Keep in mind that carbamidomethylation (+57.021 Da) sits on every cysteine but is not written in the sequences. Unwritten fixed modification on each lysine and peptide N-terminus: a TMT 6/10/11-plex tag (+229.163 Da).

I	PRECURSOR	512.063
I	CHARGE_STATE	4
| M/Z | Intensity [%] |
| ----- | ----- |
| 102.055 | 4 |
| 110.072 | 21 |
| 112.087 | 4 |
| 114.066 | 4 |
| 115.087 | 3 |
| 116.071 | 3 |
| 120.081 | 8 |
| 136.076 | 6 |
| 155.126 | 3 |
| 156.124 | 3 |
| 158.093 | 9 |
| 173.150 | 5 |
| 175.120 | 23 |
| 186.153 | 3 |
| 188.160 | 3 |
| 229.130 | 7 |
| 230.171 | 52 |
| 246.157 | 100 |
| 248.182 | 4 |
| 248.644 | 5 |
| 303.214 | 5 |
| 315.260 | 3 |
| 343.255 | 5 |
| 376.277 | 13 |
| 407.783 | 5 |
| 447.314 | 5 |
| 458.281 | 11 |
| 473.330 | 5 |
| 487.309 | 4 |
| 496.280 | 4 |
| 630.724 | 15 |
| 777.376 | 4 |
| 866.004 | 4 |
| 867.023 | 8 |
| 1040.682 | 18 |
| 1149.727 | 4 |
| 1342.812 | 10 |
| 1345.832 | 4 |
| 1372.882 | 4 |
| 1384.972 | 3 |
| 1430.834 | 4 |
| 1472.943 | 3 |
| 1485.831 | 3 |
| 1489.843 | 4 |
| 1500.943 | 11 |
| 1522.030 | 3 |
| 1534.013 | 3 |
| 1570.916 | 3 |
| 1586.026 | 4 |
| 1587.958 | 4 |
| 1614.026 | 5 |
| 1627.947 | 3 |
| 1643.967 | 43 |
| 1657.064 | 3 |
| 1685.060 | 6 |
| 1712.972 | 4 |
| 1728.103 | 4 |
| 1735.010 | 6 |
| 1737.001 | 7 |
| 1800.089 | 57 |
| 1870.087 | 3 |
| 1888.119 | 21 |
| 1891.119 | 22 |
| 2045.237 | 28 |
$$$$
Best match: IDAKKEQLADAR [confident, 99%]
PTMs: only the fixed ones
Molecular formula: C81[13C]12H160N21[15N]3O26
Theoretical neutral mass: 2044.2249 Da
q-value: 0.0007
From protein: DNA topoisomerase 1 (TOP1, P11387)
Position in protein: 651-662
Precursor neutral mass: 2044.223 Da
Peak annotations: 175.12 is y(1); 246.16 is y(2); 1587.96 is y(10); 343.26 is b(1); 458.28 is b(2); 1372.88 is b(6); 1500.94 is b(7); 1614.03 is b(8); 1685.06 is b(9); 1800.09 is b(10); 158.09 is y(1)-NH3; 229.13 is y(2)-NH3; 315.26 is a(1); 1472.94 is a(7); 1586.03 is a(8); 1657.06 is a(9); 2045.24 is prec; 102.06 is imm E; 112.09 is imm R-NH3; 230.17 is intact tag

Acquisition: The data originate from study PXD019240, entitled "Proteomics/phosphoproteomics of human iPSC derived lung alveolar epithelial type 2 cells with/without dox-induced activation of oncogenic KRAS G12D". The specimen is from Homo sapiens. Sample details: strain: iPSC line with NKX2-1 GFP and SFTPC tdTomato reporters; material: iPSC-derived alveolar epithelial type 2 cells; genotype: doxycycline-inducible KRAS G12D in AAVS1; extract: whole proteome; tmt mix: doxycycline vs vehicle. Digest: trypsin. Mass spectrometer used: Q Exactive HF-X. The software merged each recognised isotope cluster into one peak at charge 1.